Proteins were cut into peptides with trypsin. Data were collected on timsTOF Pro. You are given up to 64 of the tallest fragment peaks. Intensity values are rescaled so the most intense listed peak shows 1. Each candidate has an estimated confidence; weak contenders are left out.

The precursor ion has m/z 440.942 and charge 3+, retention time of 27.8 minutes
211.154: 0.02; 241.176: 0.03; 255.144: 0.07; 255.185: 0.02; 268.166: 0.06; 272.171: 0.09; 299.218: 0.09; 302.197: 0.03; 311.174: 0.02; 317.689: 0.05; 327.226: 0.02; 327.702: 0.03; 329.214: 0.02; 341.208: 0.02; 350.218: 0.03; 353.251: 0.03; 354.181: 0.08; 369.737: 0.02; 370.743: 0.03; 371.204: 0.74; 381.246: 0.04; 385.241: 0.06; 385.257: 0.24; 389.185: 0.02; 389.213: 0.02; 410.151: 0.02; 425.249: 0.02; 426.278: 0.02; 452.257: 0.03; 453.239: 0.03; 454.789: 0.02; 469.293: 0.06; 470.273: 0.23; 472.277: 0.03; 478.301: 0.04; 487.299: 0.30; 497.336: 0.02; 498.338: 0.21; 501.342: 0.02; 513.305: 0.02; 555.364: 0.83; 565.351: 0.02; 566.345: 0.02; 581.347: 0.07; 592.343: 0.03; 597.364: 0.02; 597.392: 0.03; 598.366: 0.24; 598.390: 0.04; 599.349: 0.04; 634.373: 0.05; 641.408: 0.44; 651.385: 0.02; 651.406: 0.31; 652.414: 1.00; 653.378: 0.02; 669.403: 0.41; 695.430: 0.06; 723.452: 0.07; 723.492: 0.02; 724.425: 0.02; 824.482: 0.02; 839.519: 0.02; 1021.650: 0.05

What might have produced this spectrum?
RVDVKAPGIIPR, 0.99

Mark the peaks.
255.144: y2-NH3
268.166: internal PGI
272.171: y2
354.181: b3-NH3
371.204: b3
385.257: y3
426.278: y8++
452.257: b4-H2O
470.273: b4
478.301: internal PGIIP
498.338: y4
555.364: y5
581.347: b5-NH3
598.366: b5
641.408: a6
652.414: y6
669.403: b6
723.452: y7

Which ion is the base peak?
Assignment for m/z 652.414: y6, i.e. the last 6 residues (PGIIPR), charge 1+.